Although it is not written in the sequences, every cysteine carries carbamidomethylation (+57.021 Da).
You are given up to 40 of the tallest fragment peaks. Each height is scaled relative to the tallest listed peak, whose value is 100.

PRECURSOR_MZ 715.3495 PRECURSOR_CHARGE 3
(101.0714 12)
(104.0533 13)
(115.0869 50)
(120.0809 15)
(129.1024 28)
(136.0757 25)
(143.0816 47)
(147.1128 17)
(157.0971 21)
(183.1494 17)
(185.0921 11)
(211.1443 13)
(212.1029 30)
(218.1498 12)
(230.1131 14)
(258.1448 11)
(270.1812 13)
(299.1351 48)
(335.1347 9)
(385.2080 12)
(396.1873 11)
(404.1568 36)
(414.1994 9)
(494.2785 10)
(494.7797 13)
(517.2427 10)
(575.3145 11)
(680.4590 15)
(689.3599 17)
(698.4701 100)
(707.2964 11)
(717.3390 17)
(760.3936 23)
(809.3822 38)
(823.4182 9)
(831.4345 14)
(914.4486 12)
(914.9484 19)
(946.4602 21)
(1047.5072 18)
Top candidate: (+43.01)-VSSPLPSPSAMTDAANSQAAAK (0.99)
Chemical formula: C88H146N26O34S
Calculated monoisotopic mass: 2143.0215 Da
Precursor error: +2.4 ppm
Bonds covered: 14 of 21
From protein: Transcriptional repressor p66-beta (GATAD2B, Q8WXI9)
Residues: 332-353
Measured neutral mass: 2143.027 Da
Stretches of unproven order: P6-S7, P8-M11, S17-A20
Assigned peaks:
Q immonium	101.0714
M immonium	104.0533
a(1)	115.0869
y(1)-H2O	129.1024
b(1)	143.0816
y(1)	147.1128
internal SP-CO	157.0971
internal PL-CO	183.1494
internal SP	185.0921
internal PL	211.1443
b(2)-H2O	212.1029
y(2)	218.1498
b(2)	230.1131
b(3)-H2O	299.1351
internal SSPL	385.2080
b(4)-H2O	396.1873
b(4)	414.1994
y(6)	575.3145
y(7)	689.3599
y(15)(2+)	717.3390
y(8)	760.3936
y(17)(2+)	809.3822
y(9)	831.4345
y(19)(2+)	914.4486
y(19)(2+) M+1	914.9484
y(10)	946.4602
y(11)	1047.5072

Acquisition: In terms of species, the sample is from Homo sapiens. Sample conditions: material: cells; strain: 143B.TK- and its rho0 derivative (mixed); method: SILAC labelling, Q Exactive; silac mix: rho0 cells versus parental 143B.TK- cells. Peptides were generated by digestion with trypsin. Peptides were fragmented with HCD.